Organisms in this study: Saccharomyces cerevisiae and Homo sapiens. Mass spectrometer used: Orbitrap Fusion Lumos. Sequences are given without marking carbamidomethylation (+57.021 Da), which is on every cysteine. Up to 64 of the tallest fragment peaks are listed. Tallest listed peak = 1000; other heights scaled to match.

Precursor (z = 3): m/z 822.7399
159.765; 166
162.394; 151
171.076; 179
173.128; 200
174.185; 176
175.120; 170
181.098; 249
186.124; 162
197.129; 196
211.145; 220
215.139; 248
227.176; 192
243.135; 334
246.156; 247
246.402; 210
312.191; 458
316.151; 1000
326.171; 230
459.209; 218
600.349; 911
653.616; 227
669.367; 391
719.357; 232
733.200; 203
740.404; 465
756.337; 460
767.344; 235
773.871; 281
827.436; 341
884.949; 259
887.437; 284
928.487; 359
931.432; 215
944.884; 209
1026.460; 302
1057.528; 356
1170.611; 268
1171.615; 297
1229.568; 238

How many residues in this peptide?
23 residues.

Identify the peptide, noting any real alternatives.
1. SDIIDTELPTIIETSAS[+79.9663]PIGSAR: 99%

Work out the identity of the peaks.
{"175.12": "y1", "197.13": "int. TI-H2O", "211.15": "int. LP", "215.14": "int. TI", "227.18": "int. II", "243.14": "int. EL", "246.16": "y2", "312.19": "int. LPT", "316.15": "b3", "459.21": "int. IDTE", "600.35": "y6", "669.37": "y7-H3PO4", "740.40": "y8-H3PO4", "756.34": "b7-H2O", "767.34": "y7", "827.44": "y9-H3PO4", "887.44": "b8", "928.49": "y10-H3PO4", "1026.46": "y10", "1057.53": "y11-H3PO4", "1170.61": "y12-H3PO4", "1171.62": "y12-H3PO4 13C"}

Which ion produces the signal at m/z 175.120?
m/z 175.120 is due to y1, that is, the last residue (R), charge 1+.

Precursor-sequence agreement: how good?
The m/z calculates to 822.7386, so the error is +1.6 ppm.

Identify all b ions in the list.
b3 and b8.